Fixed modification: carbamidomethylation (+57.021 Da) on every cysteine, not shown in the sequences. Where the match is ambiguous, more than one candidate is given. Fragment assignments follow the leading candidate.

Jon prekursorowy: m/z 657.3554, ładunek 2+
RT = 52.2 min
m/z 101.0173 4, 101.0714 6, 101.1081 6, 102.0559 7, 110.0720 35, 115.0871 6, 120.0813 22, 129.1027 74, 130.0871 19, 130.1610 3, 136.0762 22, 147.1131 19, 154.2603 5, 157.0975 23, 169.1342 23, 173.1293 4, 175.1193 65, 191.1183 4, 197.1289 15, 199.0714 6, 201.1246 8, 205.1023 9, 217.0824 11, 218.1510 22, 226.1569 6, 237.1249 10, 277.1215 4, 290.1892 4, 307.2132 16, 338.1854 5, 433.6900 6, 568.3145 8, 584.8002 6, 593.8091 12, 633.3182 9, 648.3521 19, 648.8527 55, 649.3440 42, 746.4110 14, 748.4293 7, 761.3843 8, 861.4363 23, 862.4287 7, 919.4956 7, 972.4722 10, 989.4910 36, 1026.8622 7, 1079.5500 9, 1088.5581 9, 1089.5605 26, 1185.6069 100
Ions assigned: [(175.1193, "y1"), (633.3182, "y5"), (746.4110, "y6"), (861.4363, "y7"), (989.4910, "y8"), (1088.5581, "y9"), (1185.6069, "y10"), (226.1569, "b2"), (568.3145, "b5"), (972.4722, "y8-NH3"), (584.8002, "y10-NH3++"), (307.2132, "b3-H2O"), (101.1081, "a1"), (648.3521, "precursor-H2O++"), (648.8527, "precursor-NH3++"), (169.1342, "internal PV-CO"), (197.1289, "internal PV"), (101.0714, "imm(Q)"), (102.0559, "imm(E)")]
Top hit: KPVQDLTELDR
Estimated probability: 0.99
Alternatives: none close
Modified residues: none
Calculated mass: 1312.6987 Da
Mass error: -1.9 ppm
Share of listed intensity explained: 49%
Neutral mass: 1312.696 Da

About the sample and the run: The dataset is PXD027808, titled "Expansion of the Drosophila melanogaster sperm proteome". Organism(s): Drosophila melanogaster. The sample: strain: w1118; material: sperm from seminal vesicles; time: 7 days old; medium: cornmeal medium. Peptides were produced with trypsin as the protease. The experiment used Q Exactive as its mass spectrometer.